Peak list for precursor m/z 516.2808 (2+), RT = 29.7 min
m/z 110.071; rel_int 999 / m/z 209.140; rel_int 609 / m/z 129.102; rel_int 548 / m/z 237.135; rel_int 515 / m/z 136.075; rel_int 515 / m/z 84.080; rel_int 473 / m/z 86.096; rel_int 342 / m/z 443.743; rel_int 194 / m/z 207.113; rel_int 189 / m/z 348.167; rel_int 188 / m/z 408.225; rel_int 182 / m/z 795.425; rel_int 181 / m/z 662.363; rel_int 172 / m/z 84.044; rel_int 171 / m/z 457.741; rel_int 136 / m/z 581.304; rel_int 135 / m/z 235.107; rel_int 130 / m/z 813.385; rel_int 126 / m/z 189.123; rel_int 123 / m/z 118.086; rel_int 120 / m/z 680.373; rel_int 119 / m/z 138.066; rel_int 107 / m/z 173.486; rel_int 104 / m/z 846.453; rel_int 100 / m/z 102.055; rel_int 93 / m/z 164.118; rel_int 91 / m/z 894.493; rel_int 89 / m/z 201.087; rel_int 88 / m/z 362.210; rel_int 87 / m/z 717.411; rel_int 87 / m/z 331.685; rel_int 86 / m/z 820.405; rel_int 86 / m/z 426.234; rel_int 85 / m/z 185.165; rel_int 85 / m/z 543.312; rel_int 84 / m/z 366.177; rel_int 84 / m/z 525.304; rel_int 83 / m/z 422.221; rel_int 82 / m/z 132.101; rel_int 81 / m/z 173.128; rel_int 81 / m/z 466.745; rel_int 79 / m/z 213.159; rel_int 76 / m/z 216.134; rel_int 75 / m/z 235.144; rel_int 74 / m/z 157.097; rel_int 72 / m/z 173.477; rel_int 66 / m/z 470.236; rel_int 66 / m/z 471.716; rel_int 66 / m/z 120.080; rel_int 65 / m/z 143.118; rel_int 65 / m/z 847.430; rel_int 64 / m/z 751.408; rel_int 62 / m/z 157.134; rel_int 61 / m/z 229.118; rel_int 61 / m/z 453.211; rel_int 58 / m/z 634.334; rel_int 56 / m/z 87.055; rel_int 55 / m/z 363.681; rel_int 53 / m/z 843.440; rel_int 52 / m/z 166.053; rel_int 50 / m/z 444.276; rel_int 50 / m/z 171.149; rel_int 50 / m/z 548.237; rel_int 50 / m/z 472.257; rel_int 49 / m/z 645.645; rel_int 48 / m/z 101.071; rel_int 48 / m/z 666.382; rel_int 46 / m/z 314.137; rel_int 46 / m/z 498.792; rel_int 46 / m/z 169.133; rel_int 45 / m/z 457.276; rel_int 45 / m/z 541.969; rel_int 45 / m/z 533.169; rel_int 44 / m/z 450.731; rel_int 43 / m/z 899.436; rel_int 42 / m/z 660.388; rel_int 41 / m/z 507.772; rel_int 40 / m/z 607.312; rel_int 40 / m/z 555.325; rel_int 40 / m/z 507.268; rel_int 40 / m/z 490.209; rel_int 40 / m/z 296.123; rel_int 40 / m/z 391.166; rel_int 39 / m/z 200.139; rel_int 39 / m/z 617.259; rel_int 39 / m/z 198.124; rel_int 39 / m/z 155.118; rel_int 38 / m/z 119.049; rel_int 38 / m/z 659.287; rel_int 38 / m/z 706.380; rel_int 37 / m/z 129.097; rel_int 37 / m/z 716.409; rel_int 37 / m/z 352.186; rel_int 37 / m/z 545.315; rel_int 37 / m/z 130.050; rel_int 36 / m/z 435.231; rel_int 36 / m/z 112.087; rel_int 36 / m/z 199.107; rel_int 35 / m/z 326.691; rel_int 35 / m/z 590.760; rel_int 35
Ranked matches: {"HVESKVYAV": "99%"}
Theoretical neutral mass: 1030.5447 Da
Error: +2.2 ppm
Share of listed intensity explained: 52%
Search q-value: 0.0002
Order not shown by the fragments: none
Peak annotations: 84.04 (imm. E-H2O), 84.08 (imm. K-NH3), 102.06 (imm. E), 110.07 (imm. H), 118.09 (y1), 136.08 (imm. Y), 189.12 (y2), 198.12 (int(SK-H2O)), 207.11 (int(YA-CO)), 209.14 (a2), 216.13 (int(SK)), 229.12 (int(VE)), 235.11 (int(YA)), 237.14 (b2), 331.69 (b6-H2O(2+)), 348.17 (b3-H2O), 352.19 (y3), 366.18 (b3), 422.22 (b7(2+)), 453.21 (b4), 457.74 (b8(2+)), 581.30 (b5), 662.36 (b6-H2O), 666.38 (y6), 680.37 (b6), 795.43 (y7), 843.44 (b7), 894.49 (y8)

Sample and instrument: The origin of the sample is Homo sapiens. Enzyme field: none; sample not digested. MS/MS on Orbitrap Fusion, fragmentation by HCD.